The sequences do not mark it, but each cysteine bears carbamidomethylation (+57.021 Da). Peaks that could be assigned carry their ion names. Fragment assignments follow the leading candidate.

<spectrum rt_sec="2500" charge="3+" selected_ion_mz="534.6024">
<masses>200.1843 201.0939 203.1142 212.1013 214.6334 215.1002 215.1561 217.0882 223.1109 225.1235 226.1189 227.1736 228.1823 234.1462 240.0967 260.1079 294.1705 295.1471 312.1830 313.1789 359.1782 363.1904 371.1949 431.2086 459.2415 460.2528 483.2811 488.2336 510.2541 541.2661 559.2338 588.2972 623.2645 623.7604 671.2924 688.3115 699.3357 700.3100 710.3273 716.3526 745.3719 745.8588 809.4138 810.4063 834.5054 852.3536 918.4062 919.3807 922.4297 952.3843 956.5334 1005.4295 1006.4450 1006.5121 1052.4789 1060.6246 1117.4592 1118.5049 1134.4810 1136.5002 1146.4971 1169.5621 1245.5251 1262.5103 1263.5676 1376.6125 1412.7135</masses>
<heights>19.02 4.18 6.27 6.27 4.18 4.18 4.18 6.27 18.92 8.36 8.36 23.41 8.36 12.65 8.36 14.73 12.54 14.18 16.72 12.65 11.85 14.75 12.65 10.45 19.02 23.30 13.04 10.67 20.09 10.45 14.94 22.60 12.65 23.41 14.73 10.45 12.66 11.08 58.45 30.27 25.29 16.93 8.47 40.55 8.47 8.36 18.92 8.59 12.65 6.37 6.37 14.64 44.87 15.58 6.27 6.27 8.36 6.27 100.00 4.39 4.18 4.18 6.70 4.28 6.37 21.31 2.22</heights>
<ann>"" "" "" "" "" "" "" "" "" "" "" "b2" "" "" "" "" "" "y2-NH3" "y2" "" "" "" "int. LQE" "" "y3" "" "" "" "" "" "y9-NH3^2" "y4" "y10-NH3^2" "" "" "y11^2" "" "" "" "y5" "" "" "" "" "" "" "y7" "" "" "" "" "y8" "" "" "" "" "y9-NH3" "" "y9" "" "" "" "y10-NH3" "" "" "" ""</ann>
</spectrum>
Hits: {"ILLQESSDQEFHR": 0.60, "IILQESSDQEFHR": 0.35}
The sequence fits with Ile and with Leu.

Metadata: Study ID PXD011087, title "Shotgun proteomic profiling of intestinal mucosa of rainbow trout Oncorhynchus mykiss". Species: Oncorhynchus mykiss. Conditions of this sample: material: posterior intestinal mucosa; treatment: Yersinia ruckeri biotype 1 (CSF007-82) bath exposure; time: 3 days post exposure; extract: FASP tryptic digest. Digestion of the proteins employed trypsin. Measurements were performed with TripleTOF 5600 as the instrument.